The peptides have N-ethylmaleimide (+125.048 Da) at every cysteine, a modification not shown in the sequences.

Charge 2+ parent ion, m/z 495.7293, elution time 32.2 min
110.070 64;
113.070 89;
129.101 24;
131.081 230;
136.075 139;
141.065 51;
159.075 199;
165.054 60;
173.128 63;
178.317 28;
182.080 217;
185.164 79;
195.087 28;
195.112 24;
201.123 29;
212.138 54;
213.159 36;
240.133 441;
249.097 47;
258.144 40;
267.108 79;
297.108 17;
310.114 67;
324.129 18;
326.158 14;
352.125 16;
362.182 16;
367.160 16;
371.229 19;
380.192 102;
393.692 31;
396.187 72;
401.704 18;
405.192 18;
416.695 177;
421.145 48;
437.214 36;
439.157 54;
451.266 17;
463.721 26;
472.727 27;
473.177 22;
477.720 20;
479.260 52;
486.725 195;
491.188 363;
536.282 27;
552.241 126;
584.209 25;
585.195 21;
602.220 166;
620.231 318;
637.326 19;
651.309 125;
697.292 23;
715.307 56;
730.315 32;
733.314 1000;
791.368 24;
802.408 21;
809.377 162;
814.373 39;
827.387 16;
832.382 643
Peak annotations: 182.080 y1 +Y | 297.108 y2 +D | 491.188 y4 +HG | 620.231 y5 +E | 733.314 y6 +L | 367.160 y6²⁺ | 832.382 y7 +V | 416.695 y7²⁺ | 159.075 b2 +GT | 258.144 b3 +V | 371.229 b4 +L | 637.326 b6 +EH | 809.377 b8 +GD | 405.192 b8²⁺ | 473.177 y4-H2O | 602.220 y5-H2O | 715.307 y6-H2O | 814.373 y7-H2O | 141.065 b2-H2O | 240.133 b3-H2O | 791.368 b8-H2O | 396.187 b8-H2O²⁺ | 131.081 a2 | 486.725 precursor-H2O²⁺ | 173.128 internal TV-CO | 185.164 internal VL-CO | 195.087 internal HG | 201.123 internal TV | 213.159 internal VL | 249.097 internal EH-H2O | 267.108 internal EH | 310.114 internal HGD | 324.129 internal EHG | 362.182 internal LEH-H2O | 380.192 internal LEH | 437.214 internal LEHG | 439.157 internal EHGD | 479.260 internal VLEH | 110.070 imm(H) | 136.075 imm(Y)
Match: GTVLEHGDY
Confidence: confident
Next best: -
Formula: C43H63N11O16 | Theoretical neutral mass: 989.4454 Da | Error: -1.4 ppm | Share of listed intensity explained: 86% | Bond coverage: 7 of 8 | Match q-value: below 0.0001 | Termini: one end was not made by the enzyme

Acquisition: Organisms in this study: Yarrowia lipolytica and Rhodotorula toruloides. Digestion enzyme: trypsin. The fragments were produced by HCD.